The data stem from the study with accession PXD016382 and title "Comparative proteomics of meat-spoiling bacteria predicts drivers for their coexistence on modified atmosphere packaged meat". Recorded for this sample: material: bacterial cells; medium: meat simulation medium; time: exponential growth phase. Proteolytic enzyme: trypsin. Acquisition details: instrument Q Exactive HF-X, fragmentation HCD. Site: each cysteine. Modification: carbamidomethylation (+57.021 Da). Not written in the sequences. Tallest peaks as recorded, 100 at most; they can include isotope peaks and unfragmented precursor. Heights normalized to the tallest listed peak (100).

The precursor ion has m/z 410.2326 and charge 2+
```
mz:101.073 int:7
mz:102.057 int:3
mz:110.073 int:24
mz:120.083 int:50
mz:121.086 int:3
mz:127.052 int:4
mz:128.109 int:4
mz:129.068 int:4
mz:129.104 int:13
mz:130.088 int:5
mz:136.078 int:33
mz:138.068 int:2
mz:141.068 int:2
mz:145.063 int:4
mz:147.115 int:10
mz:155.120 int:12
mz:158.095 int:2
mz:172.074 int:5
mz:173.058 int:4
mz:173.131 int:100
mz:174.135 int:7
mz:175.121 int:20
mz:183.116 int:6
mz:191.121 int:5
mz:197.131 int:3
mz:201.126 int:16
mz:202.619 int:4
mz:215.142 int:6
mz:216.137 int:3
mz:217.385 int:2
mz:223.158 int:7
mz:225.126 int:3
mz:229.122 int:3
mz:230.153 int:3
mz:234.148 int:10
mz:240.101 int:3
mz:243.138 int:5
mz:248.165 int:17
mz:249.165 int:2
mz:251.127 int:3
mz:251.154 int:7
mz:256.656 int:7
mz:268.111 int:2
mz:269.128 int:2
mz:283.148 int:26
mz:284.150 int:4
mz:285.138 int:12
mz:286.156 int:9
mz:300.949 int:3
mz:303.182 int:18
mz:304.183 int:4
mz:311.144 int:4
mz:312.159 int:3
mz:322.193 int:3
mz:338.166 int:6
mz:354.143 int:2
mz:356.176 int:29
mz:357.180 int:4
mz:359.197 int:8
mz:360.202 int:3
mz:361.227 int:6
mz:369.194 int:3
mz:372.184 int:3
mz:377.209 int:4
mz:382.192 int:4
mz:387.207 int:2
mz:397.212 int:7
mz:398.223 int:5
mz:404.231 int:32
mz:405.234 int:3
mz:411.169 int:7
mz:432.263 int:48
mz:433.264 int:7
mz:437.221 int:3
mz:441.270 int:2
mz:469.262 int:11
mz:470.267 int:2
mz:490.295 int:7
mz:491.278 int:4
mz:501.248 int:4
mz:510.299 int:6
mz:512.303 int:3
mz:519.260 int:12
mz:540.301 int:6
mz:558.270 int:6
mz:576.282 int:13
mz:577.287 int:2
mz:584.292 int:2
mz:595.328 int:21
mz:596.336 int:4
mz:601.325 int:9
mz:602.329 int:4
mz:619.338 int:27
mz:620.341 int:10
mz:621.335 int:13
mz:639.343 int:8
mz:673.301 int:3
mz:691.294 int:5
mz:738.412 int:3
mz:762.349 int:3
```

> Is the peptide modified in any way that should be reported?
No modification to report.

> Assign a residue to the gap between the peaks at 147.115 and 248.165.
gap=101.050; residue=threonine (T); residue mass=101.048

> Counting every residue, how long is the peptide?
7 residues long.

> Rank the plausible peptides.
SIEIETK - 0.95

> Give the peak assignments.
mz,ion
173.131,a(2)
619.338,y(5)
248.165,y(2)
201.126,b(2)
129.104,y(1)-H2O
147.115,y(1)
620.341,y(5) isotope
601.325,y(5)-H2O
359.197,y(3)-H2O
174.135,a(2) isotope
490.295,y(4)
183.116,b(2)-H2O
130.088,y(1)-NH3
377.209,y(3)
602.329,y(5)-H2O isotope
230.153,y(2)-H2O
360.202,y(3)-H2O isotope
372.184,EIE internal
102.057,immonium E
312.159,b(3)-H2O
249.165,y(2) isotope

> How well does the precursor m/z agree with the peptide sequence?
The calculated value is m/z 410.2266, and the resulting error is +14.7 ppm.

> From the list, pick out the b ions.
b2.

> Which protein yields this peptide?
Asp23/Gls24 family envelope stress response protein (CNY62_11820, A0A1D2JXP4, Brochothrix thermosphacta), residues 2 to 8 (other genes whose proteins hold it: 2).